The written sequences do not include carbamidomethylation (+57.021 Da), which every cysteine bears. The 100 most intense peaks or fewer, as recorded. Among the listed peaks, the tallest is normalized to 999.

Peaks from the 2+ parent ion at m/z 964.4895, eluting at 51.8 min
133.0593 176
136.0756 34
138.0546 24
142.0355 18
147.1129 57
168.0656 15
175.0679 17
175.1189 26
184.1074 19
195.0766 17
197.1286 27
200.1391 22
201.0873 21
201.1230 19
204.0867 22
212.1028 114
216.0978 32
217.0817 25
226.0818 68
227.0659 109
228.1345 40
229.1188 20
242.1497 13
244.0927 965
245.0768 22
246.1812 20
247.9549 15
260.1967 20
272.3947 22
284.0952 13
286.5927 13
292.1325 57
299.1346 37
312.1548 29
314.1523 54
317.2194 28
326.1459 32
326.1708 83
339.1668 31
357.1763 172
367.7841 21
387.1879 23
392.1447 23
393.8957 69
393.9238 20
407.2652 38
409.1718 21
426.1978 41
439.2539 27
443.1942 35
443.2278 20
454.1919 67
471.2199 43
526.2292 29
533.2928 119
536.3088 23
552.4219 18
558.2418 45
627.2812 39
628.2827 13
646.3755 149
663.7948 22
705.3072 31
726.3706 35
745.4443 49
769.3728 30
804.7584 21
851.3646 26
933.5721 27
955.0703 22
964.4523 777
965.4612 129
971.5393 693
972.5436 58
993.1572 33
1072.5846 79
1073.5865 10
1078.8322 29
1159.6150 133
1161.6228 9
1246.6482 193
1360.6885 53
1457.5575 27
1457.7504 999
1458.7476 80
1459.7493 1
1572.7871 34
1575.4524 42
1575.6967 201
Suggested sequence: DQLNPNSSTPEVLSEAVK
Est. probability: 0.90
Competing matches: none in contention
Elemental formula: C81H134N22O32
Theoretical neutral mass: 1926.9535 Da
Neutral mass: 1926.964 Da
Residues the ladder does not order: D1-Q2, P10-E11, S14-E15
What each peak is:
147.1129,y1+
246.1812,y2+
317.2194,y3+
533.2928,y5+
646.3755,y6+
745.4443,y7+
971.5393,y9+
1072.5846,y10+
1159.6150,y11+
1246.6482,y12+
1360.6885,y13+
1457.7504,y14+
244.0927,b2+
357.1763,b3+
471.2199,b4+
226.0818,b2-H2O+
227.0659,b2-NH3+
339.1668,b3-H2O+
454.1919,b4-NH3+
216.0978,a2+
443.2278,a4+
184.1074,internal NP-CO
200.1391,internal LN-CO
201.0873,internal EA
201.1230,internal LS
212.1028,internal NP
217.0817,internal SE
228.1345,internal LN
229.1188,internal EV
242.1497,internal QL
299.1346,internal PNS
326.1459,internal NPN
326.1708,internal PEV
387.1879,internal SEAV
439.2539,internal PEVL
972.5436,y9+ M+1
1073.5865,y10+ M+1
1458.7476,y14+ M+1
1459.7493,y14+ M+2

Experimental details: The sample material stems from Schistosoma mansoni. Experimental condition: material: esophageal fragment; time: adult, 45 days after mouse infection. Proteins were proteolysed with trypsin.